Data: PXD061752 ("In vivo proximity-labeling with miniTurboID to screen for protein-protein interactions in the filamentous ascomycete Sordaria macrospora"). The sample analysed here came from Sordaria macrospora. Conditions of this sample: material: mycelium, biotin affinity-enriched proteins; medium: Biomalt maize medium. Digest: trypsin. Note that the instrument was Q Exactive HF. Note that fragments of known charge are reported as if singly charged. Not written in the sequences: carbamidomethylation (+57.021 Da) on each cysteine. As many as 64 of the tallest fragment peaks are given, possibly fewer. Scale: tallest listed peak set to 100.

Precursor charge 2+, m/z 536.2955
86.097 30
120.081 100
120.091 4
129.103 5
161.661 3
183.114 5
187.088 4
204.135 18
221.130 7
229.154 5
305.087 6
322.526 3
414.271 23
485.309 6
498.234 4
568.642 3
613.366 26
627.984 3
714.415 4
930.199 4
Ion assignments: immonium L/I 86.097, immonium F 120.081, y1-H2O 129.103, a2 183.114, y2 204.135, y4 414.271, y5 485.309, b5-H2O 498.234, y7 613.366, y8 714.415
Interpretation: (-17.03)-QVFTGAAPLGK (prob. 0.99)
Modified residues: cyclisation to pyroglutamate on the N-terminus
Precursor mass error: +0.4 ppm
Bond coverage: 5 of 10
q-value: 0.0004
Precursor neutral mass: 1070.576 Da
Order not shown by the fragments: Q1-F3, G5-A6, P8-L9, G10-K11